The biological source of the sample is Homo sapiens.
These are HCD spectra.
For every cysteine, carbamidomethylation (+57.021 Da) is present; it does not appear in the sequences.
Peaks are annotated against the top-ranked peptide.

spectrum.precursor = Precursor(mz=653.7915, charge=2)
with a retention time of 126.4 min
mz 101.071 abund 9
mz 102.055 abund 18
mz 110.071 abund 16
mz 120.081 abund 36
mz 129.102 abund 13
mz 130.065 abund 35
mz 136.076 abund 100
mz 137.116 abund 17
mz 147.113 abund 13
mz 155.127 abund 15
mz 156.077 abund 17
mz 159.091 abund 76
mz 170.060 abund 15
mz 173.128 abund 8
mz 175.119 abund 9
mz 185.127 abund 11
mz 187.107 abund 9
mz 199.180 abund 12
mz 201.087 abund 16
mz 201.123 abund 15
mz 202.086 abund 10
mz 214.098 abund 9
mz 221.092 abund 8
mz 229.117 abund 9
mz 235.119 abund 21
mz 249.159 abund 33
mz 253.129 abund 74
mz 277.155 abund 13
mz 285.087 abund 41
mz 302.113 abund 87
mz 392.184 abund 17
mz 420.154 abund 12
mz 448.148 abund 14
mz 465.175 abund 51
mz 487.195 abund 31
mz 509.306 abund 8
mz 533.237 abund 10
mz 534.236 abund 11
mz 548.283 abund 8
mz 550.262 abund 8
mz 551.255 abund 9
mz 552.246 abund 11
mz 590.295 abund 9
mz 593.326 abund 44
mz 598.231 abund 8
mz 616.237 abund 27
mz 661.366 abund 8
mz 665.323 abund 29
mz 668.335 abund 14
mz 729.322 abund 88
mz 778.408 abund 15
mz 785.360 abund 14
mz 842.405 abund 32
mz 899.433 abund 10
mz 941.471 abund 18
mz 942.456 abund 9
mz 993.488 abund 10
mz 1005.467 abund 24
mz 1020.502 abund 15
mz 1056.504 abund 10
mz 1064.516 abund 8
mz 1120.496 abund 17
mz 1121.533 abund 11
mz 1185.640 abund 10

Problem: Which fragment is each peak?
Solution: [(156.077, "y1 +H"), (253.129, "y2 +P"), (487.195, "y4 +SM[+15.9949]"), (616.237, "y5 +E"), (729.322, "y6 +L"), (842.405, "y7 +I"), (1005.467, "y8 +Y"), (1120.496, "y9 +D"), (302.113, "b2 +WD"), (465.175, "b3 +Y"), (235.119, "y2-H2O"), (598.231, "y5-H2O"), (665.323, "y6-CH4SO"), (778.408, "y7-CH4SO"), (941.471, "y8-CH4SO"), (1056.504, "y9-CH4SO"), (249.159, "internal-YI-CO"), (277.155, "internal-YI"), (392.184, "internal-DYI"), (102.055, "imm E"), (110.071, "imm H"), (136.076, "imm Y"), (159.091, "imm W")]

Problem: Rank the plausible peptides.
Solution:
1. WDYILESM[+15.9949]PH	0.99